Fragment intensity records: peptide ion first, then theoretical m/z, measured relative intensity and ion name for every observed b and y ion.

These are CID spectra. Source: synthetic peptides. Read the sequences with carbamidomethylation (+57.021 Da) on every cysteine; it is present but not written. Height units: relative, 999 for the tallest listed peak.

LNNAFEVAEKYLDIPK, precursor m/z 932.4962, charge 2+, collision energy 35
-----
342.177:30 [b3];
357.250:350 [y3];
413.214:60 [b4];
472.277:80 [y4];
558.788:20 [b10^2];
560.283:50 [b5];
585.361:90 [y5];
588.337:20 [y10^2];
640.320:20 [b11^2];
652.858:20 [y11^2];
689.325:50 [b6];
696.862:10 [b12^2];
726.393:90 [y12^2];
748.424:250 [y6];
754.375:160 [b13^2];
761.911:90 [y13^2];
788.394:100 [b7];
810.917:50 [b14^2];
818.933:300 [y14^2];
859.431:70 [b8];
875.954:80 [y15^2];
876.519:340 [y7];
988.473:140 [b9];
1005.562:270 [y8];
1076.599:689 [y9];
1116.568:50 [b10];
1175.667:440 [y10];
1279.632:130 [b11];
1304.710:390 [y11];
1392.716:120 [b12];
1451.778:350 [y12];
1507.743:999 [b13];
1522.815:50 [y13];
1620.827:679 [b14];
1636.858:30 [y14]
-----